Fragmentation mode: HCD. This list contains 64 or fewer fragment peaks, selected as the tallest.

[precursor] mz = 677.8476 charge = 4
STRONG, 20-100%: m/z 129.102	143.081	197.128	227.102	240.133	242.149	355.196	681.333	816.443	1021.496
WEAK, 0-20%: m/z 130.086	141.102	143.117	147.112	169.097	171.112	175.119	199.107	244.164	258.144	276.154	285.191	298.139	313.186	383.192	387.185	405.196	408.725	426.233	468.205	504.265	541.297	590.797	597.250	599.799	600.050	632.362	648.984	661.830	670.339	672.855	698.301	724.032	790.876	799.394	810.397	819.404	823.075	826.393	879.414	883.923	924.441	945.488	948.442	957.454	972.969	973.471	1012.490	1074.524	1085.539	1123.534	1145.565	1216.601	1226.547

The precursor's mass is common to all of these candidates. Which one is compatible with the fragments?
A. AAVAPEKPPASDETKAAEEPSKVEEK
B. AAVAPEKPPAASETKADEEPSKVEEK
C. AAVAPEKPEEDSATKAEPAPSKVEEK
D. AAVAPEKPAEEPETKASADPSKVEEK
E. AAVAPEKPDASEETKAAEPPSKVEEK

A
b and y ions matched in the spectrum: 24 for A, 21 for B, 18 for C, 18 for D and 18 for E.

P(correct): 0.99
Ions assigned:
  129.10 y1-H2O
  130.09 y1-NH3
  141.10 int AP-CO
  143.08 b2
  143.12 int AV-CO
  147.11 y1
  169.10 int AP
  171.11 int AV
  199.11 int PE-CO
  227.10 int PE
  242.15 b3
  258.14 y2-H2O
  276.15 y2
  285.19 a4
  298.14 int APE
  313.19 b4
  355.20 int PEK
  387.19 y3-H2O
  405.20 y3
  408.73 y7++
  426.23 int APEK
  468.21 int PPASD
  504.27 y4
  541.30 int PSKVE
  597.25 int PPASDE
  599.80 y11-H2O++
  632.36 y5
  648.98 y18+++
  670.34 int PSKVEE
  672.86 y12++
  681.33 y19+++
  724.03 y20+++
  799.39 y22+++
  816.44 y7
  823.08 y23+++
  924.44 y17++
  945.49 y8
  972.97 y18++
  973.47 y18++ 13C
  1012.49 y19-H2O++
  1021.50 y19++
  1074.52 y9
  1085.54 y20++
  1145.57 y10
  1216.60 y11